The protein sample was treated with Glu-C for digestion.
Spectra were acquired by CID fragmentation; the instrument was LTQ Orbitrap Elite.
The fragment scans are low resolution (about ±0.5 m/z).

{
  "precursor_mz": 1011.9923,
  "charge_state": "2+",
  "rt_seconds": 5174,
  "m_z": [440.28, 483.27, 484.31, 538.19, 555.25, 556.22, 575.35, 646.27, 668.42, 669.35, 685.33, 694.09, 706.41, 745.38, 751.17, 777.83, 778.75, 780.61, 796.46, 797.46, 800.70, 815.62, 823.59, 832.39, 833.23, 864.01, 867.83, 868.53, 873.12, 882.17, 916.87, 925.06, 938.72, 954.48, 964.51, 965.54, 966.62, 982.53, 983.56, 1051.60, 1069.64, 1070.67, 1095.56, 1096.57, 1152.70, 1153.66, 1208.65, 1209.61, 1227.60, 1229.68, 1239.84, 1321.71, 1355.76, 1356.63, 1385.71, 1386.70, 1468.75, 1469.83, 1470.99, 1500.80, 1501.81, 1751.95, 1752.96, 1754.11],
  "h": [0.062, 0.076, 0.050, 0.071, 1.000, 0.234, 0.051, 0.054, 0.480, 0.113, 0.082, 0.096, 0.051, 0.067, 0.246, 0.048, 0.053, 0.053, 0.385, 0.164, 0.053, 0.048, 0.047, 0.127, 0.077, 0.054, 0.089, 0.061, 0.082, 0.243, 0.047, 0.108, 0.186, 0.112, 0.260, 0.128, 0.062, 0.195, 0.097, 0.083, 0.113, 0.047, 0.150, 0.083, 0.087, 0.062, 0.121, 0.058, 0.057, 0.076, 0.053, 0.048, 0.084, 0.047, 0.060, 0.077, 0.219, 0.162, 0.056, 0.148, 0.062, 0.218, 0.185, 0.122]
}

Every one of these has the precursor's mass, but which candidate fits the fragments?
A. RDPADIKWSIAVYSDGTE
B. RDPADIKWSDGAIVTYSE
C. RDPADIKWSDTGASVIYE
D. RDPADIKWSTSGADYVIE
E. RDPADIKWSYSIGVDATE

The answer is RDPADIKWSTSGADYVIE, option D.

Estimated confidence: 99%
Annotation: b4 440.28 | b5-NH3 538.19 | b5 555.25 | b5 13C 556.22 | b6 668.42 | b6 13C 669.35 | b14^2+ 751.17 | b7 796.46 | b7 13C 797.46 | b15^2+ 832.39 | b16^2+ 882.17 | y17-H2O^2+ 925.06 | b17^2+ 938.72 | y9 954.48 | b8-H2O 964.51 | b8 982.53 | b8 13C 983.56 | b9-H2O 1051.60 | b9 1069.64 | b9 13C 1070.67 | b10-H2O 1152.70 | y11 1227.60 | a11 1229.68 | y12 1355.76 | y12 13C 1356.63 | b13 1385.71 | y13 1468.75 | y13 13C 1469.83 | b14 1500.80 | b14 13C 1501.81 | y16 1751.95 | y16 13C 1752.96